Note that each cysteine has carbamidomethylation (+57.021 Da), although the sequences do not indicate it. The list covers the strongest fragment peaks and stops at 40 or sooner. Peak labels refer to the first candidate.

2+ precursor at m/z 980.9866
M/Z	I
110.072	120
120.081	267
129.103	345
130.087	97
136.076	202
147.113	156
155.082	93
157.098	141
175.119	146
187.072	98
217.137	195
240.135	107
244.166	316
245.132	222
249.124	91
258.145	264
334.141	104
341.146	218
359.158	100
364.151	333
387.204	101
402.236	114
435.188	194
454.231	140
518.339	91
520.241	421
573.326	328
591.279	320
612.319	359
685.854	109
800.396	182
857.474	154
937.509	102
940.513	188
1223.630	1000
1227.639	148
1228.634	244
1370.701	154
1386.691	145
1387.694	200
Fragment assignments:
- y(1), 147.113
- y(2), 244.166
- y(8), 940.513
- y(11), 1223.630
- y(11)++, 612.319
- y(12), 1370.701
- y(12)++, 685.854
- b(1), 157.098
- b(2), 258.145
- b(4), 520.241
- b(5), 591.279
- y(1)-NH3, 130.087
- b(2)-H2O, 240.135
- b(3)-H2O, 387.204
- a(1), 129.103
- int(PG), 155.082
- int(DA), 187.072
- int(TF), 249.124
- int(FDA), 334.141
- int(TFD), 364.151
- int(TFDA), 435.188
- int(ELNP), 454.231
- Imm-F, 120.081
Call: (carb)-ITFDAFPGEPDKELNPK
Certainty: almost certain, 99%
Molecular formula: C89H133N21O29
Precursor mass error: +0.4 ppm
Intensity explained: 65%
Backbone bonds with an ion: 8 of 16
Protein: Aminoacyl tRNA synthase complex-interacting multifunctional protein 1 (AIMP1, Q12904)
Location: 251-267
Protein's organism: Homo sapiens
Residues whose order the peaks leave open: F3-D4, P7-E9, P10-N15

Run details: Derived from Homo sapiens. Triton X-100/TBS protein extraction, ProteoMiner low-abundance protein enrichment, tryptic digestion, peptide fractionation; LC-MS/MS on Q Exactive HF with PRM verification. The digesting enzyme was trypsin. The spectra were recorded with HCD fragmentation.